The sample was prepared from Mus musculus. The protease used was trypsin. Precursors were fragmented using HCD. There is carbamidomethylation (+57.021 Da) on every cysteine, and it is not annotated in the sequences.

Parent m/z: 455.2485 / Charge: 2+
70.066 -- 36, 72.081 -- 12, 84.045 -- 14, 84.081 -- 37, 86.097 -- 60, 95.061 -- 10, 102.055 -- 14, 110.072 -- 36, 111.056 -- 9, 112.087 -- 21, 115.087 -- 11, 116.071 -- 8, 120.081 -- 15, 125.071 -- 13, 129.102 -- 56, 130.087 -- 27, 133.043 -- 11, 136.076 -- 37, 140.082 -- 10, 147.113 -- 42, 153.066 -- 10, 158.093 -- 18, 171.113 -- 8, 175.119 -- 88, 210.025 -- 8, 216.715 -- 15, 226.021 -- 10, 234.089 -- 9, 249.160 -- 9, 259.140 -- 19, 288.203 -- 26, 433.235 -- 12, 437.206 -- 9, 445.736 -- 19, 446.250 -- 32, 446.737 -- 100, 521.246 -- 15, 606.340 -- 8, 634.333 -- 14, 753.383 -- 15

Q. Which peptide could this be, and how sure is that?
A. RSNYITR 0.95

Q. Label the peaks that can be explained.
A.
ion	m/z
p-NH3^2	446.74
y1	175.12
immonium L/I	86.10
immonium Y	136.08
p-H2O^2	446.25
immonium R-NH3	112.09
y2-NH3	259.14
y1-NH3	158.09
y6	753.38
b4	521.25
b5	634.33
a5	606.34

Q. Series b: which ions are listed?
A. b4 and b5.

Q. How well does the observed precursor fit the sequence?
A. theoretical_mz=455.2487; error=-0.4 ppm.

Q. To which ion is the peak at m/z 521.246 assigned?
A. The ion observed at m/z 521.246 is b4. It represents the first 4 residues (RSNY), charge 1+.